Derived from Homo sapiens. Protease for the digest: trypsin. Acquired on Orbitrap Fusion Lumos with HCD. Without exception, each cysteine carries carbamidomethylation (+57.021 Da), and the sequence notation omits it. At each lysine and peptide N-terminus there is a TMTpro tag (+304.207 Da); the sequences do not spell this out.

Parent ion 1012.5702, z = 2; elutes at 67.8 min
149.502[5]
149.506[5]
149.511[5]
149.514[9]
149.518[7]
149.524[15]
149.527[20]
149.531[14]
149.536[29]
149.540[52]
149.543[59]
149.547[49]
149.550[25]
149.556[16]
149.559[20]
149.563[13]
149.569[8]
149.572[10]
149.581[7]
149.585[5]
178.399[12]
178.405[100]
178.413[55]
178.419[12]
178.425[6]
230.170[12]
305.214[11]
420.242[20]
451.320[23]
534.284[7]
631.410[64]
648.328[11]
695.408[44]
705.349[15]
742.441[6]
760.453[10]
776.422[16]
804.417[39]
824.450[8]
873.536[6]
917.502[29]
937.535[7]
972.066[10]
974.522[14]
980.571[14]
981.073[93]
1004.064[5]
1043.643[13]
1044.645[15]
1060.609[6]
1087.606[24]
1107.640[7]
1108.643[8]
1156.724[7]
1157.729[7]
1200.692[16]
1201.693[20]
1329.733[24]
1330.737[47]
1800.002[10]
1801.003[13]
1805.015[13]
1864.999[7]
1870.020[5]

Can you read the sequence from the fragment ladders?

The precursor, m/z 1012.5702 with charge state 2+, has neutral mass 2023.126 Da.

Here is the y series, read from the C-terminus and starting from water plus a proton (19.018):
y1 451.320: +432.302 = K(+304.21)
y3 695.408: +244.088 = a mass that would fit D + E, or M(+15.99) + P
y4 824.450: +129.042 = E
y5 937.535: +113.085 = L/I
y7 1107.640: +170.105 = a mass that would fit A + V, or G + L/I
The last y ion falls 916.49 short of MH+, which corresponds to a gap, not read here

b series, read from the N-terminus, starting from a proton (1.007):
b1 420.242: +419.235 = D with the terminal +304.21
b2 534.284: +114.042 = N
b3 648.328: +114.044 = N
b4 705.349: +57.021 = G
b5 804.417: +99.068 = V
b6 917.502: +113.085 = L/I
b7 974.522: +57.020 = G
b8 1087.606: +113.084 = L/I
b9 1200.692: +113.086 = L/I
b10 1329.733: +129.041 = E
From: last b ion; to: whole peptide (MH+ - H2O); difference: 676.39 = a gap, not read here

Sequence with mass gaps: DNNGVLGLLE{244.088}K. Mass does not tell L from I, so L stands for either.

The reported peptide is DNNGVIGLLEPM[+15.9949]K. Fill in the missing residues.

PM[+15.9949] accounts for the 244.088 gap (calc. 244.088).
Total: 2023.127 Da calculated, 2023.126 Da from the precursor.

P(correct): 99%
Labelled peaks:
tag ion	305.214
b1	420.242
y1	451.320
b2	534.284
y3-CH4SO	631.410
b3	648.328
y3	695.408
b4	705.349
y4-CH4SO	760.453
a5	776.422
b5	804.417
y4	824.450
y5-CH4SO	873.536
b6	917.502
y5	937.535
b7	974.522
precursor-CH4SO^2	980.571
precursor-NH3^2	1004.064
y7-CH4SO	1043.643
y7-CH4SO+i	1044.645
b8	1087.606
y7	1107.640
y7+i	1108.643
y8-CH4SO	1156.724
y8-CH4SO+i	1157.729
b9	1200.692
b9+i	1201.693
b10	1329.733